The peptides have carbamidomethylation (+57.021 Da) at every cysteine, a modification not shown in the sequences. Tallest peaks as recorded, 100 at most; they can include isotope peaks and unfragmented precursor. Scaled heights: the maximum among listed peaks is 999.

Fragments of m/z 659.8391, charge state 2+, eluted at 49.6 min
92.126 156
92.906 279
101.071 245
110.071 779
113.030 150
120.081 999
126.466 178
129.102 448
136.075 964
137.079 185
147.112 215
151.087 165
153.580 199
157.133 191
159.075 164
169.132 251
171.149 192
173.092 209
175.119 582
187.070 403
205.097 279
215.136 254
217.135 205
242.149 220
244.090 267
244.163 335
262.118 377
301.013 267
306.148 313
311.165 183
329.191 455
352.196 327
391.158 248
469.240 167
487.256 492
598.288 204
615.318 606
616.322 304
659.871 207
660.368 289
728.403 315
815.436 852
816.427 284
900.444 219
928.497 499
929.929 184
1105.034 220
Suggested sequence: FGGELSIQGTPGR (0.99)
Formula: C57H91N17O19; Monoisotopic mass: 1317.6677 Da; Explained intensity: 40%; Cleavages seen: 9 of 12; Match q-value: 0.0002; Protein's organism: Nitrospira moscoviensis; Measured neutral mass: 1317.664 Da
Peak labels: 175.119 [y1+]; 329.191 [y3+]; 487.256 [y5+]; 615.318 [y6+]; 728.403 [y7+]; 815.436 [y8+]; 205.097 [b2+]; 262.118 [b3+]; 391.158 [b4+]; 598.288 [y6-NH3+]; 244.090 [internal-GGE]; 101.071 [immonium Q]; 120.081 [immonium F]; 616.322 [y6+ isotope]

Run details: The material is from Nitrospira moscoviensis. Conditions of this sample: run type: fraction series; strain: M-1; genome: NZ_CP011801.1; material: cells; medium: NOB mineral salts medium with nitrite; setting: membrane bioreactor, steady state; extract: soluble protein fraction, high pH reversed-phase fractionated; fraction: high pH fraction 5. Cleaved with trypsin. Data acquired on Q Exactive.